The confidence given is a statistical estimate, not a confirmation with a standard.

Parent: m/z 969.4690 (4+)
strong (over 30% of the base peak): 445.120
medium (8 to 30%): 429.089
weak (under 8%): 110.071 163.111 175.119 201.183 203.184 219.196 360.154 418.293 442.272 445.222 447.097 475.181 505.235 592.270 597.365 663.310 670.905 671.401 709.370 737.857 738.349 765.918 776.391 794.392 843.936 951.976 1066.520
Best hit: (itraq8)-HVTYLGC(cam)HSDLVTDLDFSPFDDFLLASGSADR
Estimated probability: 90%
Modifications: an iTRAQ 8-plex tag on the N-terminus and carbamidomethylation on C7
Molecular formula: C165[13C]7H256N43[15N]O56S
Intensity explained: 13%
Bonds covered: 10 of 31
Neutral mass: 3873.847 Da
Residues whose order the peaks leave open: V2-D10, T13-D14, L15-L24, G28-D31
Identified fragments: immonium H at 110.071 | y1 at 175.119 | b1 at 442.272 | y5 at 505.235 | y6 at 592.270 | y7 at 663.310 | b10^2 at 737.857 | b10^2 13C at 738.349 | y8 at 776.391 | b11^2 at 794.392 | b12^2 at 843.936 | b14^2 at 951.976

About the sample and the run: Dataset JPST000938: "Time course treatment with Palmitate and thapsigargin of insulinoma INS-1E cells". Derived from Rattus rattus. Conditions of this sample: material: INS-1E insulinoma cells; strain: INS-1E. The protease here was trypsin. The instrument in this experiment was LTQ Orbitrap Velos; ions were fragmented by HCD.